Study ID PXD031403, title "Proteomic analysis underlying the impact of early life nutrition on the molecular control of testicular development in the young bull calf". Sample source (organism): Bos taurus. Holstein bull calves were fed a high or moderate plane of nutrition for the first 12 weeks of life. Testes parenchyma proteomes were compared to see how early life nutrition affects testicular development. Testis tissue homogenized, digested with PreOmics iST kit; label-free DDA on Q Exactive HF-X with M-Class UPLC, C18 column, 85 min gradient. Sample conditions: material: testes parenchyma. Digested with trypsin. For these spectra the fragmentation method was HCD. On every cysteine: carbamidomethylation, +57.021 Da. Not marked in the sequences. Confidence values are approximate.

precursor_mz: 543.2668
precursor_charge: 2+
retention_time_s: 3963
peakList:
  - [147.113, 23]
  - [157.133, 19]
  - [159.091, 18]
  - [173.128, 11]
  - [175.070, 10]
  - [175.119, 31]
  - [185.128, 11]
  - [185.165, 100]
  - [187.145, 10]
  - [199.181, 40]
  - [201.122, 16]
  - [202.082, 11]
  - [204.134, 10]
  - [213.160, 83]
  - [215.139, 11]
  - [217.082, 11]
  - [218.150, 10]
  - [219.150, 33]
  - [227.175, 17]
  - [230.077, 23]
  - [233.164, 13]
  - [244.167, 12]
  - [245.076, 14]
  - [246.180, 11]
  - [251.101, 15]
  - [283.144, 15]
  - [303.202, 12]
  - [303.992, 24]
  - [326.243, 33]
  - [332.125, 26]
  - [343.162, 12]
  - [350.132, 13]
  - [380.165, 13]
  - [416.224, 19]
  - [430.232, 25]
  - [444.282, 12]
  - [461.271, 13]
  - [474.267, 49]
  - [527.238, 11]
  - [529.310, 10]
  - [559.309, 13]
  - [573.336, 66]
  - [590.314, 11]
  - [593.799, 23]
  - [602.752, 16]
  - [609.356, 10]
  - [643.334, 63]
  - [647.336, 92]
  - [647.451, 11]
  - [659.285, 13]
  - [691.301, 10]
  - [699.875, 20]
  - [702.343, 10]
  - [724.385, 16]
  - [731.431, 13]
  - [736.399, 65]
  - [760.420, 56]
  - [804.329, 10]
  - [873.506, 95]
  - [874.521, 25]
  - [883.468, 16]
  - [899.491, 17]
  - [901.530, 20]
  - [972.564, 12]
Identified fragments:
175.119 → y1+ +R
474.267 → y4+ +ALD
573.336 → y5+ +V
736.399 → y6+ +Y
883.468 → y7+ +F
350.132 → b3+ +DSF
332.125 → b3-H2O+
175.070 → a2+
Proposed peptides:
1. DSFYVALDR, probability 99%
Theoretical neutral mass: 1084.5189 Da
Share of listed intensity explained: 18%
Backbone bonds with an ion: 5 of 8
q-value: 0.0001
Protein: Guanine nucleotide exchange factor MSS4 (RABIF, Q32P83)
Residues: 111-119
Protein's organism: Bos taurus
Residues the ladder does not order: D1-S2, A6-D8
Probable co-eluting peptide: LVLLGESAVGK/2 at m/z 543.33, with y1+ 147.113, y2+ 204.134, b2+ 213.160, y3+ 303.202, b3+ 326.243, y5+ 461.271, y6+ 590.314, y7+ 647.336, y8+ 760.420, y9+ 873.506